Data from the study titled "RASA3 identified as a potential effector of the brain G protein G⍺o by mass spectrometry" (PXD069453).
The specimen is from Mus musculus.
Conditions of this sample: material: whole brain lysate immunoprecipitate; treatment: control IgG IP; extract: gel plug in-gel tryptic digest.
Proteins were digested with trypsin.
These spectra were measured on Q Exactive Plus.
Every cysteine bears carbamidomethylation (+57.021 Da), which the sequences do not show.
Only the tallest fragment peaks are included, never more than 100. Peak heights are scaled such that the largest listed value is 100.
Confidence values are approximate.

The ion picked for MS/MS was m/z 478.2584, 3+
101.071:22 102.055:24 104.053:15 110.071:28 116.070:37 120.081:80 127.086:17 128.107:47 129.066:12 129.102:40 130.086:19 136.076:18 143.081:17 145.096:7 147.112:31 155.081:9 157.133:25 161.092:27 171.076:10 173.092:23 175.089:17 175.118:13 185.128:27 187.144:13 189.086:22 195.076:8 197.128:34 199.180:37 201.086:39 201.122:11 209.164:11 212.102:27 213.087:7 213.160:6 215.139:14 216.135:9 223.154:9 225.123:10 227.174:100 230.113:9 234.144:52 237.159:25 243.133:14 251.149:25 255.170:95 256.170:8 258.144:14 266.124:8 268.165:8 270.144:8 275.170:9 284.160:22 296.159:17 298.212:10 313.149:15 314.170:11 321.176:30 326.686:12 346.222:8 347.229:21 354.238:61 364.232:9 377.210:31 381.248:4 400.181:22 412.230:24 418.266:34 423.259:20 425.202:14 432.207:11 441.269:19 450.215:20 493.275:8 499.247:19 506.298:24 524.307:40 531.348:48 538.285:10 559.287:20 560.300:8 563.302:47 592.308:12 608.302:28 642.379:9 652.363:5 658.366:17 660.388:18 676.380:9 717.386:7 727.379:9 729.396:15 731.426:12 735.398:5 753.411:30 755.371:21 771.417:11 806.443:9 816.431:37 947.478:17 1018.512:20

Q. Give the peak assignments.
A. 147.112 -> y1 +K, 275.170 -> y2 +Q, 412.230 -> y3 +H, 658.366 -> y5 +VF, 729.396 -> y6 +A, 816.431 -> y7 +S, 947.478 -> y8 +M, 1018.512 -> y9 +A, 189.086 -> b2 +ST, 129.102 -> y1-H2O, 130.086 -> y1-NH3, 258.144 -> y2-NH3, 321.176 -> y5-NH3++, 171.076 -> b2-H2O, 284.160 -> b3-H2O, 161.092 -> a2, 298.212 -> int ILA, 101.071 -> immonium Q, 104.053 -> immonium M, 110.071 -> immonium H, 120.081 -> immonium F

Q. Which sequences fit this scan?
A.
1. STILAMSAVFHQK - 99%

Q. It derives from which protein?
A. Kalirin (Kalrn, A2CG49), residues 393 to 405.

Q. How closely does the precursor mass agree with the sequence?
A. theoretical_mz=478.2588; error=-0.7 ppm.

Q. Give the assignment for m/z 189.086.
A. The identity of the m/z 189.086 peak is b2: the first 2 residues (ST), charge 1+.

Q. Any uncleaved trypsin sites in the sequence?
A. Missed cleavages: none.